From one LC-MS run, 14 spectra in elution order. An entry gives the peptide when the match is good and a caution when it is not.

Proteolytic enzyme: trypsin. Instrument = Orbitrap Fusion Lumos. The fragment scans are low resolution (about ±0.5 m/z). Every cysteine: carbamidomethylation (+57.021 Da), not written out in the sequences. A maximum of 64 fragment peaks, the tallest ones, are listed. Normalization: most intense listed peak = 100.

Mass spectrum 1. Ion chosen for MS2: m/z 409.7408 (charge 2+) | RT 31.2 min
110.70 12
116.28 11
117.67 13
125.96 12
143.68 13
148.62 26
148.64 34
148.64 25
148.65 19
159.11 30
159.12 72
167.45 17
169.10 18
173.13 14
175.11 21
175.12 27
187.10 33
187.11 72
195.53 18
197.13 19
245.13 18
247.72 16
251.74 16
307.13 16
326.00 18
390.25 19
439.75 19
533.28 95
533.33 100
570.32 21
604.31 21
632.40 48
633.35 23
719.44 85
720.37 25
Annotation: [(175.12, "y1"), (533.33, "y5"), (632.40, "y6"), (719.44, "y7"), (187.11, "b2"), (245.13, "y2-NH3"), (169.10, "b2-H2O"), (159.12, "a2"), (633.35, "y6 M+1"), (720.37, "y7 M+1")]
Putative peptide: VSVATVSR
ID confidence: 75%
Other candidates: -

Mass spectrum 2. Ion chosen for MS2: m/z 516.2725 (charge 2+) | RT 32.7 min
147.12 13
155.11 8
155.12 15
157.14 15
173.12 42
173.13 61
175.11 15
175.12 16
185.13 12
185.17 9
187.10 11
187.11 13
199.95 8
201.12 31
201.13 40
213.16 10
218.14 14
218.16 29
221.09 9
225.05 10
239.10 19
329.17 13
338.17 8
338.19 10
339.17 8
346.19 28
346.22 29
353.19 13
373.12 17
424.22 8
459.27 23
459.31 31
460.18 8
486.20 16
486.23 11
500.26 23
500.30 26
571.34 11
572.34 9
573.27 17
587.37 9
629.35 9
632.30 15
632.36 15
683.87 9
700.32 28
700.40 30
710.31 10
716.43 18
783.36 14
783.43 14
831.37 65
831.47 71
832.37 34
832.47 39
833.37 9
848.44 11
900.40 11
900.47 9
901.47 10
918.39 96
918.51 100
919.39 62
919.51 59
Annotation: [(147.12, "y1"), (218.16, "y2"), (346.22, "y3"), (459.31, "y4"), (587.37, "y5"), (716.43, "y6"), (831.47, "y7"), (918.51, "y8"), (201.13, "b2"), (573.27, "b5"), (199.95, "y2-H2O"), (329.17, "y3-NH3"), (900.47, "y8-H2O"), (173.13, "a2"), (460.18, "y4 M+1"), (832.37, "y7 M+1"), (919.39, "y8 M+1")]
Putative peptide: LSDEQLQAK
ID confidence: 98%
Other candidates: -
Modified residues: none; Calculated mass: 1030.5295 Da; Mass error: +0.9 ppm; Residues the ladder does not order: none

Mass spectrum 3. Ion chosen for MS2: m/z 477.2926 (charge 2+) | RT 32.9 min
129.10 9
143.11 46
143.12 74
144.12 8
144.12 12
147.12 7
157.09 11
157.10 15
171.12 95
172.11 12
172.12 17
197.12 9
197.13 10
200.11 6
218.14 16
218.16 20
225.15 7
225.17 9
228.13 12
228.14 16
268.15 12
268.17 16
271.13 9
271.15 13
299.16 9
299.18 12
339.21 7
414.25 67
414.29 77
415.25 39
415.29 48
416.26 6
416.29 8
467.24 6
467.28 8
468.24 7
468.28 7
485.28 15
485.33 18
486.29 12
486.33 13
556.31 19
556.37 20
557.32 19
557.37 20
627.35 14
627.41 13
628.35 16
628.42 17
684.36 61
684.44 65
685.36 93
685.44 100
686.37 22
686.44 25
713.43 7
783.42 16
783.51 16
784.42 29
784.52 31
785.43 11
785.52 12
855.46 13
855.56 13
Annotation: [(147.12, "y1"), (218.16, "y2"), (414.29, "y4"), (485.33, "y5"), (556.37, "y6"), (627.35, "y7"), (684.44, "y8"), (783.51, "y9"), (171.12, "b2"), (129.10, "y1-H2O"), (200.11, "y2-H2O"), (467.24, "y5-H2O"), (143.12, "a2"), (299.16, "a4 or y3-H2O")]
Putative peptide: VAVGAAAPVAK
ID confidence: 99%
Other candidates: -
Modified residues: none; Calculated mass: 952.5706 Da; Mass error: +0.1 ppm; Residues the ladder does not order: V1-A2, P8-V9

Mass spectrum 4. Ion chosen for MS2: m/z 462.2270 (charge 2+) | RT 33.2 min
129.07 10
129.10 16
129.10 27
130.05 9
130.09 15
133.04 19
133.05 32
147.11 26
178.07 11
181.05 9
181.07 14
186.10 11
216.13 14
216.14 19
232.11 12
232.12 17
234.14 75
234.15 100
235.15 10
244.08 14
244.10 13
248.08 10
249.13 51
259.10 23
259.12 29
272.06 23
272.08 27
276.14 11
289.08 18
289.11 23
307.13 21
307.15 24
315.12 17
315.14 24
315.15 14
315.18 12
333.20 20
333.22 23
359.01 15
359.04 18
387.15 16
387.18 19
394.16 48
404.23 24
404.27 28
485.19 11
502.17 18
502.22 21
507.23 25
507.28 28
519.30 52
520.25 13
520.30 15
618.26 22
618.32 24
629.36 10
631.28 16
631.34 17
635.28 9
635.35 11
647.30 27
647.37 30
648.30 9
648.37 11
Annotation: [(147.11, "y1"), (234.15, "y2"), (333.22, "y3"), (404.27, "y4"), (519.30, "y5"), (647.37, "y6"), (129.10, "y1-H2O"), (216.14, "y2-H2O"), (629.36, "y6-H2O"), (259.12, "b2-H2O"), (387.15, "b3-H2O"), (502.17, "b4-H2O"), (249.13, "a2"), (315.18, "y3-H2O or y6-H2O++"), (648.30, "y6 M+1")]
Putative peptide: EFQDAVSK
ID confidence: 99%
Other candidates: -
Modified residues: none; Calculated mass: 922.4396 Da; Mass error: -0.2 ppm; Residues the ladder does not order: E1-F2

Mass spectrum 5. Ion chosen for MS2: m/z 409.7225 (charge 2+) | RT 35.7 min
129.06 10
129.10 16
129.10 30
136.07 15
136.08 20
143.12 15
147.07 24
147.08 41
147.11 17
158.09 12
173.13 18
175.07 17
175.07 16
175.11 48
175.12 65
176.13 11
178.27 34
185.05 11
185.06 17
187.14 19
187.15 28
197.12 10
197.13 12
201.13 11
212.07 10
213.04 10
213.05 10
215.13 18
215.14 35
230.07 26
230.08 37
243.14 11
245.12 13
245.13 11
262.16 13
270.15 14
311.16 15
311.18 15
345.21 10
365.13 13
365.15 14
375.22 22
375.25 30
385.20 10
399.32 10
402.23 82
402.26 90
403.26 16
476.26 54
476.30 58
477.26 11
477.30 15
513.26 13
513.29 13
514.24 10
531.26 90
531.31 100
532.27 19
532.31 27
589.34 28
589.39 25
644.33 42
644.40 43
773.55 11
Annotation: [(345.21, "y3"), (402.26, "y4"), (531.31, "y5"), (644.40, "y6"), (385.20, "y4-NH3"), (270.15, "b3-H2O"), (147.08, "a2"), (158.09, "y1-NH3 or b2-NH3"), (175.07, "b2 or y1"), (513.26, "b6-H2O or y5-H2O"), (403.26, "y4 M+1"), (532.27, "y5 M+1")]
Putative peptide: SSLEGGLR
ID confidence: 95%
Other candidates: -
Modified residues: none; Calculated mass: 817.4294 Da; Mass error: +1.3 ppm; Residues the ladder does not order: G6-R8

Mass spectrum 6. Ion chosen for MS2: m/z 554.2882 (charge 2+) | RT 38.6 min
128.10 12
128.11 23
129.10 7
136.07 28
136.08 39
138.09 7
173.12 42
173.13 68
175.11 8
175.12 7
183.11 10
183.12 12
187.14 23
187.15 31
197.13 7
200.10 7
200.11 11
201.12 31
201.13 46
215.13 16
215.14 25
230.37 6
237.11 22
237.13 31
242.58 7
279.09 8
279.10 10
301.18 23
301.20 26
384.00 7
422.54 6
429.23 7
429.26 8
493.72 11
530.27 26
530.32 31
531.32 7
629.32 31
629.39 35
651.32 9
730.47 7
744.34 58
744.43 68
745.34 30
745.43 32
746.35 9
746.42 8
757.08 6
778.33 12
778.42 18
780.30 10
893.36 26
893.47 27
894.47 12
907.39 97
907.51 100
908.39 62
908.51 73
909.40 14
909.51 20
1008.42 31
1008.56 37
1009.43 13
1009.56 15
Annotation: [(301.20, "y3"), (429.26, "y4"), (530.32, "y5"), (629.39, "y6"), (744.43, "y7"), (907.51, "y8"), (1008.56, "y9"), (201.13, "b2"), (183.12, "b2-H2O"), (173.13, "a2"), (651.32, "a6"), (136.08, "immonium Y"), (531.32, "y5 M+1"), (745.34, "y7 M+1"), (908.39, "y8 M+1"), (1009.43, "y9 M+1")]
Putative peptide: VTYDVTQGPK
ID confidence: 99%
Other candidates: -
Modified residues: none; Calculated mass: 1106.5608 Da; Mass error: +1.0 ppm; Residues the ladder does not order: G8-K10

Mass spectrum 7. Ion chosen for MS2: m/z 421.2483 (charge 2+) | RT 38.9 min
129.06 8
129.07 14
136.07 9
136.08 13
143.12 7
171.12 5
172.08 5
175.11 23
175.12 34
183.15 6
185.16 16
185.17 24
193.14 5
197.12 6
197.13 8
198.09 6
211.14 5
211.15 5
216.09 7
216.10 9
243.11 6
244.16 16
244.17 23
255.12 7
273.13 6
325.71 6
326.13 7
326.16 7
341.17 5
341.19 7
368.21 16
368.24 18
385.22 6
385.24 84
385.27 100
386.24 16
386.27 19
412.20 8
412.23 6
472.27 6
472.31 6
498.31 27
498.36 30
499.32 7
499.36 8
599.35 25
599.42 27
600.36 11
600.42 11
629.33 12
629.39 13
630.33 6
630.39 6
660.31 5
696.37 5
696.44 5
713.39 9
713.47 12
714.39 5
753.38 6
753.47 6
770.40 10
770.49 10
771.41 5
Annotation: [(175.12, "y1"), (385.27, "y3"), (498.36, "y4"), (599.42, "y5"), (713.47, "y6"), (770.49, "y7"), (129.07, "b2"), (243.11, "b3"), (368.24, "y3-NH3"), (696.44, "y6-NH3"), (753.47, "y7-NH3"), (326.13, "b4-H2O"), (412.20, "precursor-H2O++"), (386.24, "y3 M+1"), (499.32, "y4 M+1"), (600.36, "y5 M+1"), (714.39, "y6 M+1"), (771.41, "y7 M+1")]
Putative peptide: AGNTLPLR
ID confidence: 99%
Other candidates: -
Modified residues: none; Calculated mass: 840.4818 Da; Mass error: +0.4 ppm; Residues the ladder does not order: P6-L7

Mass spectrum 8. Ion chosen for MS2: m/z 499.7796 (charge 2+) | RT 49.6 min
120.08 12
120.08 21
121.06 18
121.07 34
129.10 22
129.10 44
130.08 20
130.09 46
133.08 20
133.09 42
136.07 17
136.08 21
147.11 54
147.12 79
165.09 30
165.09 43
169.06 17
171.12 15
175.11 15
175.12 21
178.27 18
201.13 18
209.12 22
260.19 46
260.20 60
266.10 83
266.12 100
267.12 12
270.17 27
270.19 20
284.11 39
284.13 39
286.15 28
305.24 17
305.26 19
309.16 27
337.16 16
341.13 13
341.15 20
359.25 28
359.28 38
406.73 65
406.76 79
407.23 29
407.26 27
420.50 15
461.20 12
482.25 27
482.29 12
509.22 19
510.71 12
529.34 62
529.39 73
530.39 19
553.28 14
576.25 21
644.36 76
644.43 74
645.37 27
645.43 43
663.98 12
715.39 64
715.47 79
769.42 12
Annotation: [(147.12, "y1"), (260.20, "y2"), (359.28, "y3"), (529.39, "y5"), (644.36, "y6"), (715.47, "y7"), (406.76, "y8++"), (284.11, "b3"), (129.10, "y1-H2O"), (169.06, "b2-H2O"), (266.12, "b3-H2O"), (337.16, "b4-H2O"), (509.22, "b6-H2O"), (530.39, "y5 M+1")]
Putative peptide: EGPADGIVLK
ID confidence: 99%
Other candidates: -
Modified residues: none; Calculated mass: 997.5444 Da; Mass error: +0.2 ppm; Residues the ladder does not order: E1-G2, G6-I7

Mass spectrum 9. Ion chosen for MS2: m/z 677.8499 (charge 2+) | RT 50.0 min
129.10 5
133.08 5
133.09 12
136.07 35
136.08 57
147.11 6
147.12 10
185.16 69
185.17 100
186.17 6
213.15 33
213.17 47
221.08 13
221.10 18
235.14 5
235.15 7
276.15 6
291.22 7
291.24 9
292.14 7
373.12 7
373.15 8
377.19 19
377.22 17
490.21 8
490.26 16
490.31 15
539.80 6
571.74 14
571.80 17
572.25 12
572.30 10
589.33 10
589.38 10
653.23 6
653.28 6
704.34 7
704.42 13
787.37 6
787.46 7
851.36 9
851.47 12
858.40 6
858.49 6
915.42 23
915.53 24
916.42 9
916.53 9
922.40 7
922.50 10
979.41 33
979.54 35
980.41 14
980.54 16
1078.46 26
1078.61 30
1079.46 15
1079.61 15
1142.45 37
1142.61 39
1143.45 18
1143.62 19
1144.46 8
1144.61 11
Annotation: [(147.12, "y1"), (276.15, "y2"), (377.19, "y3"), (490.26, "y4"), (589.38, "y5"), (704.42, "y6"), (851.47, "y7"), (922.50, "y8"), (979.54, "y9"), (1142.61, "y10"), (571.80, "y10++"), (213.17, "b2"), (129.10, "y1-H2O"), (185.17, "a2"), (136.08, "immonium Y"), (980.41, "y9 M+1"), (1143.45, "y10 M+1")]
Putative peptide: IVYGAM[Oxidation]DVITEK
ID confidence: 99%
Other candidates: -
Modified residues: oxidation on M6; Calculated mass: 1353.6850 Da; Mass error: +0.2 ppm; Residues the ladder does not order: I1-V2

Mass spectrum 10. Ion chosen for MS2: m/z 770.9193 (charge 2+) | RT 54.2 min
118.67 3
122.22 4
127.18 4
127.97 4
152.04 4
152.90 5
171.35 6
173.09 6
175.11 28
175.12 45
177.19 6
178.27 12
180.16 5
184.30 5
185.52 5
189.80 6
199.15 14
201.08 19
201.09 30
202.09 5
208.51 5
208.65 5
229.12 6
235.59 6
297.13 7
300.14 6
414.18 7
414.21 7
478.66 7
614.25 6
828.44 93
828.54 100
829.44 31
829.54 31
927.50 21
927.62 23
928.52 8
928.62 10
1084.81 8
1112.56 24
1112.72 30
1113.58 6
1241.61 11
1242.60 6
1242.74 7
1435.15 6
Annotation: [(175.12, "y1"), (828.54, "y7"), (927.62, "y8"), (1112.72, "y10"), (1241.61, "y11"), (201.09, "b2"), (300.14, "b3"), (614.25, "b6"), (173.09, "a2"), (829.44, "y7 M+1"), (928.52, "y8 M+1"), (1113.58, "y10 M+1"), (1242.60, "y11 M+1")]
Putative peptide: AEVEGQVPIQTLTR
ID confidence: 90%
Other candidates: -
Modified residues: none; Calculated mass: 1539.8257 Da; Mass error: -1.1 ppm; Residues the ladder does not order: A1-E2, G5-Q6, P8-T13

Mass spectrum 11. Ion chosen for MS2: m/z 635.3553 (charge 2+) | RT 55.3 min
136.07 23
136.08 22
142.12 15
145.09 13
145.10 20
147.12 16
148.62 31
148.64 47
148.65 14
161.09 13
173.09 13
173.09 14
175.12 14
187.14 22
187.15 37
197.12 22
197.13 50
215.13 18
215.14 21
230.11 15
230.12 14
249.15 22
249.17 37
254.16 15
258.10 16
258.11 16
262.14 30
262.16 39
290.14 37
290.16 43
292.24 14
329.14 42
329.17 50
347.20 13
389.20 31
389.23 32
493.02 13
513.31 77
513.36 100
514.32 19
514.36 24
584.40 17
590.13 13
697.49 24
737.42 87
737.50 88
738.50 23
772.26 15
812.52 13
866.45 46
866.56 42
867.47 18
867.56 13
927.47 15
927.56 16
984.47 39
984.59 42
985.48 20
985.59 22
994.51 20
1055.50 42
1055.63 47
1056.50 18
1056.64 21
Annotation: [(147.12, "y1"), (513.36, "y5"), (584.40, "y6"), (697.49, "y7"), (812.52, "y8"), (927.56, "y9"), (984.59, "y10"), (493.02, "y10++"), (1055.63, "y11"), (215.14, "b2"), (197.13, "b2-H2O"), (187.15, "a2"), (258.11, "a3"), (514.32, "y5 M+1"), (985.48, "y10 M+1"), (1056.50, "y11 M+1")]
Putative peptide: ITAGDDLAPGVLK
ID confidence: 99%
Other candidates: -
Modified residues: none; Calculated mass: 1268.6976 Da; Mass error: -1.2 ppm; Residues the ladder does not order: I1-T2, P9-L12

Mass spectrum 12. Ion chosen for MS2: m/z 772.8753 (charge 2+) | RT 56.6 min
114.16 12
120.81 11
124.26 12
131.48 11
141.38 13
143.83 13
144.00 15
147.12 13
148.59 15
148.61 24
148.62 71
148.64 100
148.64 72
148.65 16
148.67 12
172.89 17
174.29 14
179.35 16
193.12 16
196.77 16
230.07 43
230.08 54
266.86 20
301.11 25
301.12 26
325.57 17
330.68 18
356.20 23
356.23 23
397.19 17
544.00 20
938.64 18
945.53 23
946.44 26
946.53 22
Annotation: [(147.12, "y1"), (945.53, "y9"), (230.08, "b2"), (301.12, "b3")]
Putative peptide: NDAGEIDVAEGDIVK
ID confidence: 90%
Other candidates: -
Modified residues: none; Calculated mass: 1543.7366 Da; Mass error: -0.3 ppm; Residues the ladder does not order: N1-D2, G4-I6, D7-V14

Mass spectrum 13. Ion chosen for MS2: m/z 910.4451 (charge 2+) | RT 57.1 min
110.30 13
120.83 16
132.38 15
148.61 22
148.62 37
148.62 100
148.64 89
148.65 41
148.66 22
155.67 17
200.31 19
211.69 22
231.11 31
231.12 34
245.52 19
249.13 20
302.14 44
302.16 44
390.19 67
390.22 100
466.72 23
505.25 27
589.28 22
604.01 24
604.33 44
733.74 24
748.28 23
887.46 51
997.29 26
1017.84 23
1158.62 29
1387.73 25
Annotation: [(390.22, "y4"), (505.25, "y5"), (604.33, "y6"), (887.46, "y9"), (1387.73, "y14"), (249.13, "b2"), (231.12, "b2-H2O"), (302.14, "b3-H2O")]
Putative peptide: FTAITEGVNPADVDGTGR
ID confidence: 90%
Other candidates: -
Modified residues: none; Calculated mass: 1818.8748 Da; Mass error: +0.5 ppm; Residues the ladder does not order: F1-T2, A3-I4, T5-N9, P10-D12, G15-R18

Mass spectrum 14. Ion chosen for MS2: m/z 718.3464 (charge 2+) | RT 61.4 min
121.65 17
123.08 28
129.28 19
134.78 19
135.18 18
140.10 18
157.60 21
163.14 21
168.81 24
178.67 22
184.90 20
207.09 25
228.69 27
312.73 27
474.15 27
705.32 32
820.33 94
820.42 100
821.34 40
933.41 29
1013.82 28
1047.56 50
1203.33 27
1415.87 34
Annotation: [(705.32, "y6"), (820.42, "y7"), (1047.56, "y9"), (933.41, "b9 or y8"), (821.34, "y7 M+1")]
Putative peptide: LGAM[Oxidation]NIDSDNTLR
ID confidence: 90%
Other candidates: -
Modified residues: oxidation on M4; Calculated mass: 1434.6773 Da; Mass error: +0.7 ppm; Residues the ladder does not order: L1-M4, N5-I6, S8-R13